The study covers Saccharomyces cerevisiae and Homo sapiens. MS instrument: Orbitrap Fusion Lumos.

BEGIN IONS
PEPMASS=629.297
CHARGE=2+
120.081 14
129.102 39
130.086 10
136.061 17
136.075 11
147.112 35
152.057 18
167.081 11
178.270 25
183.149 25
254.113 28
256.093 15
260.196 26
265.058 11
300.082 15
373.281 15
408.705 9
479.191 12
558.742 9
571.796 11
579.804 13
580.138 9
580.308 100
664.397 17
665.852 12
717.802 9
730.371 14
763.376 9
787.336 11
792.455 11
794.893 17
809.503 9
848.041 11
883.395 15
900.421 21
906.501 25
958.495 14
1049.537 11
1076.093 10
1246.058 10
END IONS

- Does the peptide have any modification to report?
  Yes. The peptide carries the following: phosphorylation on S1.

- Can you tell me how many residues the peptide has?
  10 residues in total.

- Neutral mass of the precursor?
  It is 1256.579 Da, since (m/z − 1.00728) × 2 gives that value.

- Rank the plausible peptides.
  S(+79.97)PSNQQYLLK
Confidence in the match: firm, 98%

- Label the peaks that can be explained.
  129.102 is y1-H2O+, 130.086 is y1-NH3+, 136.075 is Imm-Y, 147.112 is y1+, 167.081 is b2-H3PO4+, 254.113 is b3-H3PO4+, 260.196 is y2+, 265.058 is b2+, 373.281 is y3+, 580.308 is prec-H3PO4++, 664.397 is y5+, 787.336 is b7-H3PO4+, 792.455 is y6+, 900.421 is b8-H3PO4+, 906.501 is y7+

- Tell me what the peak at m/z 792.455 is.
  m/z 792.455: y6+, the last 6 residues (QQYLLK), charge 1+.

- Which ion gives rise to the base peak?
  Identity of m/z 580.308: prec-H3PO4++ - the whole peptide after loss of phosphoric acid.